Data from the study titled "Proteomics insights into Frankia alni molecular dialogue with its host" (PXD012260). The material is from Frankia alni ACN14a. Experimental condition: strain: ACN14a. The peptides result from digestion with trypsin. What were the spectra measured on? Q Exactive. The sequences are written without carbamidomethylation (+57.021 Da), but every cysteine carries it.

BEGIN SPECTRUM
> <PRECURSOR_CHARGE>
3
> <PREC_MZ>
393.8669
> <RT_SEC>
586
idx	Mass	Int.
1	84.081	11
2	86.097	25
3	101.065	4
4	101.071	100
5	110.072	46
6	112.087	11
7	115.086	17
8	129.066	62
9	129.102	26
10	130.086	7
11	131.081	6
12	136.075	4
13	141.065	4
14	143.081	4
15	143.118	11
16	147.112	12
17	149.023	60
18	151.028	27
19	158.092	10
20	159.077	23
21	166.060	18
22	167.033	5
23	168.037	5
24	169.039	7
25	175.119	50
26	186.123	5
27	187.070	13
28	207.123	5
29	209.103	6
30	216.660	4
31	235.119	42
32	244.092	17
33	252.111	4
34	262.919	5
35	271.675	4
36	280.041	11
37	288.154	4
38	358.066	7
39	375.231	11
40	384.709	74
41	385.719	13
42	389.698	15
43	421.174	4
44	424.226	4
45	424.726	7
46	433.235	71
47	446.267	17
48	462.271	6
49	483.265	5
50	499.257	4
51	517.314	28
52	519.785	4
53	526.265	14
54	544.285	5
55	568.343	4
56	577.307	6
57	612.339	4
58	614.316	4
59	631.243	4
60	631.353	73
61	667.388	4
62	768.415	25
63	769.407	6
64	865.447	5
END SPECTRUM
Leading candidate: GADAPHNAAVTR (confident, 99%)
Modified residues: none | Monoisotopic mass: 1178.5792 Da | Precursor mass error: -0.3 ppm | Intensity explained: 67% | Bond coverage: 9 of 11 | Taxon: Frankia alni | Measured neutral mass: 1178.579 Da
Matched peaks: a2 = 101.07 | y7++ = 384.71 | y6 = 631.35 | y8++ = 433.24 | b2 = 129.07 | y1 = 175.12 | imm. H = 110.07 | internal PH = 235.12 | y5 = 517.31 | y7 = 768.42 | internal AD-CO = 159.08 | internal AA-CO = 115.09 | b3 = 244.09 | y4 = 446.27 | y10++ = 526.27 | internal AD = 187.07 | imm. R-NH3 = 112.09 | y3 = 375.23 | y1-NH3 = 158.09 | y8-NH3++ = 424.73 | y8 = 865.45 | internal PH-CO = 207.12 | y6-NH3 = 614.32 | internal AA = 143.08 | y8-H2O++ = 424.23 | internal HN = 252.11